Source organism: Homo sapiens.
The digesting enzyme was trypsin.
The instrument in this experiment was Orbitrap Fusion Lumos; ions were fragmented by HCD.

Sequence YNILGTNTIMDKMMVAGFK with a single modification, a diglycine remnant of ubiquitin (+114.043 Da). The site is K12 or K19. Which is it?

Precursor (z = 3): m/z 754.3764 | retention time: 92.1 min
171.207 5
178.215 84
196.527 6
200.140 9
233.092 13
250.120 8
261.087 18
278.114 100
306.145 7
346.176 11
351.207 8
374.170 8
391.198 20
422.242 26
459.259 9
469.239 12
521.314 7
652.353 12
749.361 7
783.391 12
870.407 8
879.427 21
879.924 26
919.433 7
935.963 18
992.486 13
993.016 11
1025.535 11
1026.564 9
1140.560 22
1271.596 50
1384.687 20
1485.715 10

Checked against y4 at 422.242, y6 at 652.353 and y7 at 783.391: K12 fits, no fit for K19. Site assignment: K12 (YNILGTNTIMDK[+114.0429]MMVAGFK).

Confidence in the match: firm, 99%
Fragment ions: a2 (250.120) | b2-NH3 (261.087) | b2 (278.114) | y3 (351.207) | b3-NH3 (374.170) | b3 (391.198) | y4 (422.242) | y5 (521.314) | y6 (652.353) | y7 (783.391) | y15-H2O^2 (870.407) | y15^2 (879.427) | y15^2 iso1 (879.924) | y16^2 (935.963) | y8 (1025.535) | y9 (1140.560) | y10 (1271.596) | y11 (1384.687) | y12 (1485.715)